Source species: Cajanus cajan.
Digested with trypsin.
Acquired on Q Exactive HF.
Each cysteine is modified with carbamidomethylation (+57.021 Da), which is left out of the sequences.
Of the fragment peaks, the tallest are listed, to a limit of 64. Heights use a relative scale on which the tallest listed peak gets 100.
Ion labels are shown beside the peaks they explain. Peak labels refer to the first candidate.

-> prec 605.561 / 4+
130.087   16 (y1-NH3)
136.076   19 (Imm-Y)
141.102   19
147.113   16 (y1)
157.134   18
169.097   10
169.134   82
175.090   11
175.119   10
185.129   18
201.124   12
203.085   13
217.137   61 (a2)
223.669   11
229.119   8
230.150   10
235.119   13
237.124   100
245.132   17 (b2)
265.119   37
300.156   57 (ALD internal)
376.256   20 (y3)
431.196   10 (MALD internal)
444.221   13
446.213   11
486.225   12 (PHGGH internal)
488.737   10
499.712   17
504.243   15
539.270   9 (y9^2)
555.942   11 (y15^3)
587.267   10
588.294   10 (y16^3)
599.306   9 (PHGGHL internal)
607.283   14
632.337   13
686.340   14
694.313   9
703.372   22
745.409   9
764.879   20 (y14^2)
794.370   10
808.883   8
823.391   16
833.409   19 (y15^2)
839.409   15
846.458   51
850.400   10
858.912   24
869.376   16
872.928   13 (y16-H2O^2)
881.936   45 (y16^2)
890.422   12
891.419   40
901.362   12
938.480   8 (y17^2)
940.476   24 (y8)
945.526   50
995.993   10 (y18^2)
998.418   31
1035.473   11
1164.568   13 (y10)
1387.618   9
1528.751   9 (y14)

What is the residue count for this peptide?
22 residues.

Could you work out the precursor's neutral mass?
2418.215 Da = 4 × (m/z − 1.00728).

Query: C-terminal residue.
K (lysine).

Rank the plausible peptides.
IMALDLPHGGHLSHGYQTDTKK (0.99)

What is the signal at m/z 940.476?
m/z 940.476 corresponds to y8, i.e. the last 8 residues (GYQTDTKK), charge 1+.